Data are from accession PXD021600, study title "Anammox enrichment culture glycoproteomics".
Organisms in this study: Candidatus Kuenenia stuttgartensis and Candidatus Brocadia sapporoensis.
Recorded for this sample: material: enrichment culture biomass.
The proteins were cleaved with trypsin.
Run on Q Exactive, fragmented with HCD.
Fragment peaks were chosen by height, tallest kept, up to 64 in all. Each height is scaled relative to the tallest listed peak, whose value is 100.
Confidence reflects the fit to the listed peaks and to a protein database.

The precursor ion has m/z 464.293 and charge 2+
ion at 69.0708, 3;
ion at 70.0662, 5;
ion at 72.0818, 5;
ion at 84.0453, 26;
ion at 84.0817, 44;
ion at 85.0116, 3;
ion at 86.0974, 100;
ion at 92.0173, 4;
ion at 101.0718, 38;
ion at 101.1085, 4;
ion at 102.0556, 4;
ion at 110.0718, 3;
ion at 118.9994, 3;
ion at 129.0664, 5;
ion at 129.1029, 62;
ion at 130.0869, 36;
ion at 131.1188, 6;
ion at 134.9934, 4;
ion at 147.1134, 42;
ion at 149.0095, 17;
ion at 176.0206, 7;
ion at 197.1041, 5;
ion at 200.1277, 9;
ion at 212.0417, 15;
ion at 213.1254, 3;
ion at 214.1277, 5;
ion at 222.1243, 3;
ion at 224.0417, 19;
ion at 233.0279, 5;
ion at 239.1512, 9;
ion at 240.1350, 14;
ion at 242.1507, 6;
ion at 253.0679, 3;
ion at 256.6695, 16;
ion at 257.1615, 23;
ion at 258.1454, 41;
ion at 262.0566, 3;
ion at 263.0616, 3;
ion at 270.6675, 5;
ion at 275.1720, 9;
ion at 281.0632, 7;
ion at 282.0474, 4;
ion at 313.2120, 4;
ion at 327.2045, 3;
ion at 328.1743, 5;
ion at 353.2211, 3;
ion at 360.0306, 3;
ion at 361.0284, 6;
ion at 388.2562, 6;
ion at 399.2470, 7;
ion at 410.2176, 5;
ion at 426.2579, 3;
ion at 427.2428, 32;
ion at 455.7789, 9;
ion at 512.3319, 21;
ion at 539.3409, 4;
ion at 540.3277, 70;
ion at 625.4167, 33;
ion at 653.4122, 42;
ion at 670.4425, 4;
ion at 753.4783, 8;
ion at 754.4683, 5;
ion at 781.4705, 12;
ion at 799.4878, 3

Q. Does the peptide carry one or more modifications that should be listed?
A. No modification to report.

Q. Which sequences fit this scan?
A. GRNVIIQK [almost certain]

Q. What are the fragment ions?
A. 72.0818 -> imm(V), 84.0453 -> imm(Q-NH3), 84.0817 -> imm(K-NH3), 86.0974 -> imm(L/I), 101.0718 -> imm(Q), 101.1085 -> imm(K), 129.1029 -> y1-H2O, 130.0869 -> y1-NH3, 147.1134 -> y1, 197.1041 -> b2-NH3, 214.1277 -> b2, 242.1507 -> internal IQ, 257.1615 -> y2-H2O, 258.1454 -> y2-NH3, 270.6675 -> b5++, 275.1720 -> y2, 327.2045 -> internal NVI, 328.1743 -> b3, 388.2562 -> y3, 399.2470 -> a4, 410.2176 -> b4-NH3, 427.2428 -> b4, 455.7789 -> p-NH3++, 512.3319 -> a5, 540.3277 -> b5, 625.4167 -> a6, 653.4122 -> b6, 753.4783 -> a7, 781.4705 -> b7

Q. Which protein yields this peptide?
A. Chaperonin GroEL (groEL, Q1PXW0, Kuenenia stuttgartiensis), residues 77 to 84 (shared; other genes: 2).

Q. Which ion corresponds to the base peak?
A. mz=86.0974; ion=imm(L/I); description=the immonium ion of leucine or isoleucine

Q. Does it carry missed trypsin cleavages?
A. Cleavage was missed after R2, for a total of 1.